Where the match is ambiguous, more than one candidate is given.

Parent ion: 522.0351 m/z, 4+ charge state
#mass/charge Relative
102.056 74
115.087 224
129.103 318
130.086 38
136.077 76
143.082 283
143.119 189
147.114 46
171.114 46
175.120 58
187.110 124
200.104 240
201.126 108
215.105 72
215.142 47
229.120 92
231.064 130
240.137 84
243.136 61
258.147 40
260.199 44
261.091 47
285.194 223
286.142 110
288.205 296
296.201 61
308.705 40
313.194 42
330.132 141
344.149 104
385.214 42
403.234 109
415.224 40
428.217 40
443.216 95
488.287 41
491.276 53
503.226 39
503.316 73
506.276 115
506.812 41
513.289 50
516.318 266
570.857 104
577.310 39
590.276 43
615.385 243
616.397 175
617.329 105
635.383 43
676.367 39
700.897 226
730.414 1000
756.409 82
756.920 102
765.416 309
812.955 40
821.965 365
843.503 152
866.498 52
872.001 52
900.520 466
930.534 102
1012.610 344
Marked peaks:
147.114: y1
260.199: y2
503.316: y4
616.397: y5
308.705: y5++
1012.610: y9
506.812: y9++
570.857: y10++
635.383: y11++
700.897: y12++
765.416: y13++
821.965: y14++
229.120: b2
344.149: b3
443.216: b4
129.103: y1-H2O
130.086: y1-NH3
756.409: y13-H2O++
756.920: y13-NH3++
812.955: y14-H2O++
201.126: a2
415.224: a4
330.132: int DDV
102.056: imm. E
Match: IDDVLEMEKPEGLIDKLK
Reliability: 99%
Other candidates: none close
Modified residues: none | Chemical formula: C92H157N21O31S | Monoisotopic mass: 2084.1075 Da | Precursor error: +1.8 ppm | Protein: Menaquinone biosynthesis decarboxylase (C3Y92_10255, A0A4P6HLL4) | Position in protein: 86-103 | Measured neutral mass: 2084.111 Da | Order taken from the database: I1-D2, P10-L13, D15-K16
Likely co-fragmented peptide: AAGLDVLDLR [z=2] - b2 143.082, y1 175.120, b3 200.104, y2 288.205, y3 403.234, b5 428.217, y4 516.318, y5 615.385, y6 730.414, y7 843.503, y8 900.520

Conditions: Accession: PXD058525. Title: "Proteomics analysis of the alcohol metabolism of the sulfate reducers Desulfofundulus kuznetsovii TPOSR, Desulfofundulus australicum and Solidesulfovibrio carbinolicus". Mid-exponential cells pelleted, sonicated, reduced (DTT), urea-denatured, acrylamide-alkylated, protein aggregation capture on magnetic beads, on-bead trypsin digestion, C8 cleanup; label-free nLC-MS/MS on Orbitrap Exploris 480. Recorded for this sample: material: cells; genotype: wild type; treatment: electron donor: ethanol; dose: 20 mM; medium: sulfate basal medium with cobalt and vitamin B12; time: mid-exponential phase. Protease: trypsin. Fragmentation by HCD; spectra measured on Orbitrap Exploris 480.